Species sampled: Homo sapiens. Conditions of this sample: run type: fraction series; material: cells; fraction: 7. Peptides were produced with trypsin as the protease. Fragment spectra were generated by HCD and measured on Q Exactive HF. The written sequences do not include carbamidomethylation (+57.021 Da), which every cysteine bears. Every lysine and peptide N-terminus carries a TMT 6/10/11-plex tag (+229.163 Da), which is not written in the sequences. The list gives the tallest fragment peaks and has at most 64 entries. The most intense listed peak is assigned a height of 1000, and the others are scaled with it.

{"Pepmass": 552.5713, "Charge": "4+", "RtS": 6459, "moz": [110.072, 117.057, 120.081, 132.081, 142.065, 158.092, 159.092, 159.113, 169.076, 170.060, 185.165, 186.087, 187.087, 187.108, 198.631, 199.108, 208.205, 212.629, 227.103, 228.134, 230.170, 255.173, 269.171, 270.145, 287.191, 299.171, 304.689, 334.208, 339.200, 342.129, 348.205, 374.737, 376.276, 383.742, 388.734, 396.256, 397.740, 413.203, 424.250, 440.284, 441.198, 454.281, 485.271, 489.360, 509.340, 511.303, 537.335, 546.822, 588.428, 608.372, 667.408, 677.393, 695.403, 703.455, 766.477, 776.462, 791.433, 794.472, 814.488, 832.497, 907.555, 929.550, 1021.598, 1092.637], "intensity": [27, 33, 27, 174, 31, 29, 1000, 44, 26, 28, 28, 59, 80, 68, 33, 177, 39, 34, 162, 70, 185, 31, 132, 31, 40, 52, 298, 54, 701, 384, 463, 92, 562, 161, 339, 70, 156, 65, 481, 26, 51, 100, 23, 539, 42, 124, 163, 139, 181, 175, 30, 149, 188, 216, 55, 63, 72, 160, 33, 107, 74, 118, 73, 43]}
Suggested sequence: GHIASVLNAWPEDVIK
Confidence: very strong, 99%
Modifications: only the fixed ones | Source protein: NADP-dependent malic enzyme (ME1, P48163) | Species: Homo sapiens | Measured neutral mass: 2206.256 Da | Residues whose order the peaks leave open: none
Fragment annotation:
ion	m/z
immonium W	159.09
b_5-H2O++	339.20
y_1	376.28
y_2	489.36
b_2	424.25
b_5++	348.21
int PED	342.13
b_6-H2O++	388.73
b_4++	304.69
y_4	703.46
b_5	695.40
intact tag	230.17
y_3	588.43
int PE-CO	199.11
b_4	608.37
b_3	537.34
int PE	227.10
b_6	794.47
b_6++	397.74
b_5-H2O	677.39
b_9++	546.82
b_3++	269.17
b_8++	511.30
y_6	929.55
y_5	832.50
b_7++	454.28
b_7	907.56
b_8	1021.60
int LN	228.13
a_2	396.26
int SV	187.11
b_6-H2O	776.46
int NA	186.09
a_6	766.48
int LNA	299.17
int PEDV	441.20
int SV-CO	159.11
b_9	1092.64
a_3	509.34
b_1	287.19
b_2++	212.63
y_5-H2O	814.49
a_5	667.41
int NA-CO	158.09
immonium H	110.07